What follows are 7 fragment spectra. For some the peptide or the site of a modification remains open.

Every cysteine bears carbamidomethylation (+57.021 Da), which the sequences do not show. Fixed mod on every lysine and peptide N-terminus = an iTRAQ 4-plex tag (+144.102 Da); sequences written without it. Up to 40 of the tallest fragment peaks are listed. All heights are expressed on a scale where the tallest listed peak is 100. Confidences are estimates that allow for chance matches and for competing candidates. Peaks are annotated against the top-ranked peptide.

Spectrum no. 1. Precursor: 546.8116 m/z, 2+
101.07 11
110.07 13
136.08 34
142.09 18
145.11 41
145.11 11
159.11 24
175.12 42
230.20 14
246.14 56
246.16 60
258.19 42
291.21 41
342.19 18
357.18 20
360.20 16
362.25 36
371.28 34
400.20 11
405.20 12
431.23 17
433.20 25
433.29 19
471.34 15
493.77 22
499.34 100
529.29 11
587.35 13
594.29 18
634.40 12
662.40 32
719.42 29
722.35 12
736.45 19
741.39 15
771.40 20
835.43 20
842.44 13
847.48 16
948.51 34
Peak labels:
- 175.12: y1
- 722.35: y6
- 835.43: y7
- 258.19: b1
- 371.28: b2
- 230.20: a1
- 145.11: whole tag
Rank 1: ILVATM[Oxidation]ER
Probability: 40%
Competing matches: LLAAFEER (15%)
More than one peptide fits the precursor and some of the fragments.

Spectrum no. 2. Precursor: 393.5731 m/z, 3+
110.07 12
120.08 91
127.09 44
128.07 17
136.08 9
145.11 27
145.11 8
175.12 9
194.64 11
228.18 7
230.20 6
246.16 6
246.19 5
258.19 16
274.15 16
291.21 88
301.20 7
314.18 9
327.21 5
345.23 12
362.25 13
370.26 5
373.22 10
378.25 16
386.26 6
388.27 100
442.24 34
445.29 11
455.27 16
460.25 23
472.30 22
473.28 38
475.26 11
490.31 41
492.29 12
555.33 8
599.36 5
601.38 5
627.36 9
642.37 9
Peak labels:
- 291.21: y1
- 378.25: y2
- 492.29: y3
- 274.15: b1
- 373.22: b2
- 460.25: b3
- 475.26: y3-17
- 442.24: b3-18
- 555.33: b4-18
- 246.16: a1
- 345.23: a2
- 145.11: whole tag
Rank 1: EVSILNSK selected as M+1
Probability: 85%
Bond coverage: 6 of 7

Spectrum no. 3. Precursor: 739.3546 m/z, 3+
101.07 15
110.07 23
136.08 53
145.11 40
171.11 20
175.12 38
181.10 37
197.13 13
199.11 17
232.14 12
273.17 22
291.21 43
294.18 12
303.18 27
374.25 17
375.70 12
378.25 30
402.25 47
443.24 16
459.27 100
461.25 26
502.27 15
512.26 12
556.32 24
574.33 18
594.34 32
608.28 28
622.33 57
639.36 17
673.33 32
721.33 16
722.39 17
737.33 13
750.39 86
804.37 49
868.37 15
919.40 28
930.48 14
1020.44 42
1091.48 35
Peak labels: none made
Rank 1: unknown

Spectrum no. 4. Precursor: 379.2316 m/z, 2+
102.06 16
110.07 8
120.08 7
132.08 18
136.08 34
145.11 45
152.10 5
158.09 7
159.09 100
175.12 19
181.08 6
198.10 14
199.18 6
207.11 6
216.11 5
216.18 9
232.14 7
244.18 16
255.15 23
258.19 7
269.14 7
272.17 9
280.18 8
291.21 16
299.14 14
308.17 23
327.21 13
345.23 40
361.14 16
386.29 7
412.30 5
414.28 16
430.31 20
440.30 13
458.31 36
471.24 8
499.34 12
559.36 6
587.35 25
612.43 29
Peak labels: none made
Rank 1: unknown

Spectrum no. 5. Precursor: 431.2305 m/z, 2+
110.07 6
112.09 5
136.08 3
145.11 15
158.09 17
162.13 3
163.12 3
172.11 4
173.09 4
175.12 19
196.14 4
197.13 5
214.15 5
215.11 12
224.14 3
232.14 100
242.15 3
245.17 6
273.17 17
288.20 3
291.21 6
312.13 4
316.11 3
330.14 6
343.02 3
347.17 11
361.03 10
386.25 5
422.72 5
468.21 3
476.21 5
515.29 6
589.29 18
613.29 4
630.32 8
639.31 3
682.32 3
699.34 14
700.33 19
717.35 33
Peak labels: none made
Rank 1: not identified

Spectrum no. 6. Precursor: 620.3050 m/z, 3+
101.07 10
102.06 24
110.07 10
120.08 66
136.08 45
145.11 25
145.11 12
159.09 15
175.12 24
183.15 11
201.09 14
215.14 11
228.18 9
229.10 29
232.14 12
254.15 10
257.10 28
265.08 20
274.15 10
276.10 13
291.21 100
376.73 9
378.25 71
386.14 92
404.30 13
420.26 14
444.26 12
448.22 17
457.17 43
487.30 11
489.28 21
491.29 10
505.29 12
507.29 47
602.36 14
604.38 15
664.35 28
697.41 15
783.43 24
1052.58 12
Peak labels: none made
Rank 1: no reliable match

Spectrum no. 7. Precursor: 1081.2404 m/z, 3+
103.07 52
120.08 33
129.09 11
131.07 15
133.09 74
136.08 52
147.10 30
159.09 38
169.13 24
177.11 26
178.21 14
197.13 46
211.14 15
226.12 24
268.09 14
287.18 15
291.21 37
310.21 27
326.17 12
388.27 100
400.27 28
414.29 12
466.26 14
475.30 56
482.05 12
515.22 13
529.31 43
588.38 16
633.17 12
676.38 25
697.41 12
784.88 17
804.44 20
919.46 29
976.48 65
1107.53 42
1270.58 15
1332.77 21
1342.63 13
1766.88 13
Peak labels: none made
Rank 1: unknown

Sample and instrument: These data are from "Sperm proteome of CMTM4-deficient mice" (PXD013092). The analysed material came from Mus musculus. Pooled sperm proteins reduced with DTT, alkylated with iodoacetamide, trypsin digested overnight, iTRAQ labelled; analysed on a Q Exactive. Sample conditions: material: sperm; itraq mix: Cmtm4 knockout and wild type. Digestion enzyme: trypsin. Instrument of acquisition: Q Exactive.